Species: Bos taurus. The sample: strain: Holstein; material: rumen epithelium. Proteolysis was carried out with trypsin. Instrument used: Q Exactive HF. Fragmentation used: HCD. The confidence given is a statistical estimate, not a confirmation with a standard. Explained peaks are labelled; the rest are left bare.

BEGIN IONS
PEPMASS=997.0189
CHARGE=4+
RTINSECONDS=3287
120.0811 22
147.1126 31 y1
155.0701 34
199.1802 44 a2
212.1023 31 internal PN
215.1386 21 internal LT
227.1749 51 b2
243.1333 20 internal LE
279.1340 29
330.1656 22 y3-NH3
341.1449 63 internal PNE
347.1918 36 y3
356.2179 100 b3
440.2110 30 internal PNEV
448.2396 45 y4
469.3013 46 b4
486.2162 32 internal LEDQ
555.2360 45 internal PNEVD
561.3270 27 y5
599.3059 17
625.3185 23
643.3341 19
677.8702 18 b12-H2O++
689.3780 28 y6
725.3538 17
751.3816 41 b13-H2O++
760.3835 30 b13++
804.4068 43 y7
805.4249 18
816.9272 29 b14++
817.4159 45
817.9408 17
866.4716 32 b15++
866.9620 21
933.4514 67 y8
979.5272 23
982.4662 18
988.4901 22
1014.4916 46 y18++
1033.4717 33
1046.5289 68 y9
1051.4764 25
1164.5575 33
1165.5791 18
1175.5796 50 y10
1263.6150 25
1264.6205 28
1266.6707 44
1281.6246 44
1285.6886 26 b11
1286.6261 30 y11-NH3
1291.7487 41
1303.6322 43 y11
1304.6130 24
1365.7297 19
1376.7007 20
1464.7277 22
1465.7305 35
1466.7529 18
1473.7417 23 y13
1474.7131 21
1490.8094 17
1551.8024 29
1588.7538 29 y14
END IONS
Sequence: ILEIPYKGEELSM[Oxidation]LVLLPNEVDGLQELEDQLTAEK
How sure: 99%
Calculated monoisotopic mass: 3984.0541 Da; Error: -1.9 ppm; Bonds covered: 20 of 34; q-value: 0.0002; Measured neutral mass: 3984.046 Da; Order not shown by the fragments: P5-L11, S12-M13, P18-V21, G23-L24, A33-E34